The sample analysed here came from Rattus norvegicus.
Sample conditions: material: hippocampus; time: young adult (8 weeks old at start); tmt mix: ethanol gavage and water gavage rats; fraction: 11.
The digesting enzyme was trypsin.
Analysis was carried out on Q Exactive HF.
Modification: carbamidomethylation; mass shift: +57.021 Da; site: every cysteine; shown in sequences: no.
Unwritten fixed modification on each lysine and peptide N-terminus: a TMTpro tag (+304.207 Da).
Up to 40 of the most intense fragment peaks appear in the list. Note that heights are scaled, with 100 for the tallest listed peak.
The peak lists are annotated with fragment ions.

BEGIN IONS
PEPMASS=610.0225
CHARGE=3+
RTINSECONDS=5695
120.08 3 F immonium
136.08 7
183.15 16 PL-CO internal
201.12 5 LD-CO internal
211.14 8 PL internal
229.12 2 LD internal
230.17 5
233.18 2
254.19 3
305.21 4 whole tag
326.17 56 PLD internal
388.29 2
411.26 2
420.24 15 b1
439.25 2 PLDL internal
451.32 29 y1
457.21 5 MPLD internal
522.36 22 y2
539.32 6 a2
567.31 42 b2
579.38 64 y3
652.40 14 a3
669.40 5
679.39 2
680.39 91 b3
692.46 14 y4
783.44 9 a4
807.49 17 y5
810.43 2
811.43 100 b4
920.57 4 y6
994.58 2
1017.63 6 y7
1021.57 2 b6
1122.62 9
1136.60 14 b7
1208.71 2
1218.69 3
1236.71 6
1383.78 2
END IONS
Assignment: DFIMPLDLGAK
Estimated probability: 0.99
Also possible: -
PTMs: only the fixed ones
Matched intensity: 91%
Bond coverage: 10 of 10
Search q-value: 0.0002
Protein: D-2-hydroxyglutarate dehydrogenase, mitochondrial (D2hgdh, P84850)
Position in protein: 199-209
Stretches of unproven order: none